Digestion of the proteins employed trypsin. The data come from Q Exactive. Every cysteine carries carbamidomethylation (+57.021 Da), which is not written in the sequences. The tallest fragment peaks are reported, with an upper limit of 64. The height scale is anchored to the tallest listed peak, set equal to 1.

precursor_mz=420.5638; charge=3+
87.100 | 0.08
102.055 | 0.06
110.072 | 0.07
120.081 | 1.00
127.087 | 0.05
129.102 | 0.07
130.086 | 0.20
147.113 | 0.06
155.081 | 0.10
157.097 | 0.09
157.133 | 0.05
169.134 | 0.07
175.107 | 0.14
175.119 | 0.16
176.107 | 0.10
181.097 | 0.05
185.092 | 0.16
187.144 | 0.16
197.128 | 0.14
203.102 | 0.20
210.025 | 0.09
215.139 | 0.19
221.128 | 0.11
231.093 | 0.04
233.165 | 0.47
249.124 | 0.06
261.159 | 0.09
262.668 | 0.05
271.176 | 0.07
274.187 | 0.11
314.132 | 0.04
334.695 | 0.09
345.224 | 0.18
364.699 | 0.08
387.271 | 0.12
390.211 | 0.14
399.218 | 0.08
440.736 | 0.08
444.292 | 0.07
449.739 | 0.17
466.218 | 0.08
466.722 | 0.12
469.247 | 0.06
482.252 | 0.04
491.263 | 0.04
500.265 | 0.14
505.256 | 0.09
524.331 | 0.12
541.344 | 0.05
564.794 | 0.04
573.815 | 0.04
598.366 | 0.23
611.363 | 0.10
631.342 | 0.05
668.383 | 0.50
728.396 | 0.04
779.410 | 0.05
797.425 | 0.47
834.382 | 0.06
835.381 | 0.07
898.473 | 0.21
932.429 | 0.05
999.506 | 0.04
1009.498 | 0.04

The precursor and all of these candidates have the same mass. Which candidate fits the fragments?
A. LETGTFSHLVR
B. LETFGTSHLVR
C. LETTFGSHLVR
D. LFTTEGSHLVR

Result: D, LFTTEGSHLVR. Count the b and y ions that match: 6 for A, 6 for B, 8 for C and 14 for D.

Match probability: 0.99
What each peak is: 175.119: y1, 274.187: y2, 387.271: y3, 524.331: y4, 262.668: y4(2+), 611.363: y5, 668.383: y6, 334.695: y6(2+), 797.425: y7, 399.218: y7(2+), 898.473: y8, 449.739: y8(2+), 500.265: y9(2+), 261.159: b2, 779.410: y7-H2O, 390.211: y7-H2O(2+), 440.736: y8-H2O(2+), 491.263: y9-H2O(2+), 564.794: y10-H2O(2+), 233.165: a2, 175.107: internal TT-CO, 185.092: internal TT-H2O, 203.102: internal TT, 221.128: internal FT-CO, 249.124: internal FT, 102.055: imm. E, 110.072: imm. H, 120.081: imm. F